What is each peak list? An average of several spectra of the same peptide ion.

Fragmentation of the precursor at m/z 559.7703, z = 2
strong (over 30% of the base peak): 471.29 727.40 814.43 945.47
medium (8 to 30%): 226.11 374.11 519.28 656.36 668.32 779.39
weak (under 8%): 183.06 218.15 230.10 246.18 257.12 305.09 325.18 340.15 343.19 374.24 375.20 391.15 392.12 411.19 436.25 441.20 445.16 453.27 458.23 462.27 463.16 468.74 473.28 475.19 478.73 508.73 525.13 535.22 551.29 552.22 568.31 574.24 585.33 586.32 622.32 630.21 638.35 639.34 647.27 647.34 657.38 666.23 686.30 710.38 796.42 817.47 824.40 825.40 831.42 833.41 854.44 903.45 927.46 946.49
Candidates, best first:
- (ac)-MMSAANPQVK (very strong, 99%)
Molecular formula: C46H79N13O15S2
Calculated monoisotopic mass: 1117.5260 Da
Cleavages seen: 8 of 9
Order not shown by the fragments: V9-K10
Peak labels: 246.18: y2 +VK, 374.24: y3 +Q, 471.29: y4 +P, 585.33: y5 +N, 656.36: y6 +A, 727.40: y7 +A, 814.43: y8 +S, 945.47: y9 +M, 305.09: b2 +(ac)-MM, 392.12: b3 +S, 463.16: b4 +A, 453.27: y4-H2O, 568.31: y5-NH3, 639.34: y6-NH3, 710.38: y7-NH3, 796.42: y8-H2O, 927.46: y9-H2O, 374.11: b3-H2O, 445.16: b4-H2O, 630.21: b6-H2O, 226.11: internal-PQ, 257.12: internal-AAN, 325.18: internal-PQV, 340.15: internal-NPQ, 411.19: internal-ANPQ

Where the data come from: The sample was sourced from Zea mays. The spectra were recorded with CID fragmentation.